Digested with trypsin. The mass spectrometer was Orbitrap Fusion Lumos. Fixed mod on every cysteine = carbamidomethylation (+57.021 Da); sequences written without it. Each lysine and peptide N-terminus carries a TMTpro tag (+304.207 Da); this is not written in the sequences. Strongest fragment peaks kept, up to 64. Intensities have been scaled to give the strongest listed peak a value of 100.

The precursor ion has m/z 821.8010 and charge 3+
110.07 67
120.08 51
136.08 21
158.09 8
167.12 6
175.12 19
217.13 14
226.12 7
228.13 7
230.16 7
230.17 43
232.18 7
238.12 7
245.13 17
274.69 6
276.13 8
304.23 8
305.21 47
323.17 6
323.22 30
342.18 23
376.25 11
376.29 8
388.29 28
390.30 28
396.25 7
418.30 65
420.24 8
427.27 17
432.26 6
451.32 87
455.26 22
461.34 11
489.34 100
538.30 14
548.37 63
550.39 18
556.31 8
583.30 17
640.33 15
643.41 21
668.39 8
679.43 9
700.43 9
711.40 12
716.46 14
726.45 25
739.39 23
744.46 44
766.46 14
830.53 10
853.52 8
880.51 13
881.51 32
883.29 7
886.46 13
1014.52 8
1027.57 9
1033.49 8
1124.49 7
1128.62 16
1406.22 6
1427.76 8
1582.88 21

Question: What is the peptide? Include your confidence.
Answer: LAPGTHPPFITFNSEVK (prob. 99%)

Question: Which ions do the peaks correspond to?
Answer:
m/z 451.32: y_1
m/z 550.39: y_2
m/z 679.43: y_3
m/z 766.46: y_4
m/z 880.51: y_5
m/z 1027.57: y_6
m/z 1128.62: y_7
m/z 1582.88: y_11
m/z 418.30: b_1
m/z 489.34: b_2
m/z 643.41: b_4
m/z 744.46: b_5
m/z 881.51: b_6
m/z 668.39: b_10++
m/z 726.45: b_5-H2O
m/z 432.26: b_6-H2O++
m/z 390.30: a_1
m/z 461.34: a_2
m/z 716.46: a_5
m/z 853.52: a_6
m/z 217.13: int PF-CO
m/z 226.12: int APG
m/z 245.13: int PF
m/z 342.18: int PPF
m/z 455.26: int PPFI
m/z 556.31: int PPFIT
m/z 110.07: Imm-H
m/z 120.08: Imm-F
m/z 305.21: tag ion

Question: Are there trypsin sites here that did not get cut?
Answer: Zero missed sites.

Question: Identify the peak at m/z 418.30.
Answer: The ion at m/z 418.30 is b_1, corresponding to the first residue (L), charge 1+.

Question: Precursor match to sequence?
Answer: Referenced to the computed m/z of 821.8012, the error is -0.3 ppm.

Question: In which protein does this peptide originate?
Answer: Chloride intracellular channel protein 4 (Clic4, Q9QYB1), residues 69 to 85.